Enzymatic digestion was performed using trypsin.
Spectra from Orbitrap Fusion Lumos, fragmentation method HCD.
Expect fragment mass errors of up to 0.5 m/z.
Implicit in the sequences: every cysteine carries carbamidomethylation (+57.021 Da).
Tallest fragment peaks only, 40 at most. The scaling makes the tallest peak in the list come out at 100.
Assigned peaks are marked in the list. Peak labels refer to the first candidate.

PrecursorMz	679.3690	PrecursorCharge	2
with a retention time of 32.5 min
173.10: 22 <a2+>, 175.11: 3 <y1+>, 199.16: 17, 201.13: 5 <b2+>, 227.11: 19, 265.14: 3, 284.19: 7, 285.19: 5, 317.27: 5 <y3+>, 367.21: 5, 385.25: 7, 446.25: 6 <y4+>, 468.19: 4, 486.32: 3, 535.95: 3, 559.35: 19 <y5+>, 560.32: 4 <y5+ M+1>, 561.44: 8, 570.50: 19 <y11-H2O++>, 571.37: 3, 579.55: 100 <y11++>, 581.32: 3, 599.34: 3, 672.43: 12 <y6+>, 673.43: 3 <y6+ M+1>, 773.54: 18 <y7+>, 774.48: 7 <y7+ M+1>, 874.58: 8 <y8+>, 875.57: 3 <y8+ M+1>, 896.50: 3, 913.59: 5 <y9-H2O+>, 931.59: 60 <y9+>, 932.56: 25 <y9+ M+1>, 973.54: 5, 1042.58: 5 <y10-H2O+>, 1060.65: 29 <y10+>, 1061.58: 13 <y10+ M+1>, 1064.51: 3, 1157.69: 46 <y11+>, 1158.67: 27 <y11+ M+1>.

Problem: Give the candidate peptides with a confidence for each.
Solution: TVPEGTTILEAAR - 0.99

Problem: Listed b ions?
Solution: b2.

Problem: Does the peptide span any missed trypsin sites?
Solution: Missed cleavages: none.

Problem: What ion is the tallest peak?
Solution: m/z 579.55 is y11++: the last 11 residues (PEGTTILEAAR), charge 2+.